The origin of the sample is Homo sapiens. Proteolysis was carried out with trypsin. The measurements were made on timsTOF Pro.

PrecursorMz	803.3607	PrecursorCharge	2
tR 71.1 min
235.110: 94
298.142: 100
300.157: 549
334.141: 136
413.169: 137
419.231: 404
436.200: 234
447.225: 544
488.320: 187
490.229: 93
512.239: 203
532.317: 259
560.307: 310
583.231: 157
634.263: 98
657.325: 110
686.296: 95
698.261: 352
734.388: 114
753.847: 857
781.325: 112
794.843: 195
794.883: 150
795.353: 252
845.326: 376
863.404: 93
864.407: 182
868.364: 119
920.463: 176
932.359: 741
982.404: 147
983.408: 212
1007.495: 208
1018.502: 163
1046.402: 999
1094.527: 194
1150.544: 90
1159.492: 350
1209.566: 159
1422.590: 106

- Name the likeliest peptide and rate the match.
  IADFLNSFDM(+15.99)SC(+71.04)R (prob. 99%)

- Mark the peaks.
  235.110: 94 [int. SF]
298.142: 100 [none]
300.157: 549 [b3]
334.141: 136 [int. ADF]
413.169: 137 [none]
419.231: 404 [a4]
436.200: 234 [y3]
447.225: 544 [b4]
488.320: 187 [none]
490.229: 93 [int. DFLN]
512.239: 203 [none]
532.317: 259 [a5]
560.307: 310 [b5]
583.231: 157 [y4]
634.263: 98 [y5-CH4SO]
657.325: 110 [b6-NH3]
686.296: 95 [none]
698.261: 352 [y5]
734.388: 114 [none]
753.847: 857 [none]
781.325: 112 [y6-CH4SO]
794.843: 195 [parent-NH3++]
794.883: 150 [none]
795.353: 252 [none]
845.326: 376 [y6]
863.404: 93 [none]
864.407: 182 [none]
868.364: 119 [y7-CH4SO]
920.463: 176 [none]
932.359: 741 [y7]
982.404: 147 [y8-CH4SO]
983.408: 212 [none]
1007.495: 208 [none]
1018.502: 163 [none]
1046.402: 999 [y8]
1094.527: 194 [none]
1150.544: 90 [none]
1159.492: 350 [y9]
1209.566: 159 [none]
1422.590: 106 [none]

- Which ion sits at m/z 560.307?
  The peak at m/z 560.307 is b5: the first 5 residues (IADFL), charge 1+.

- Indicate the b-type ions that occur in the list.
  b3, b4 and b5.

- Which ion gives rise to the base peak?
  Peak at m/z 1046.402, assigned y8: the last 8 residues (NSFDMSCR), charge 1+.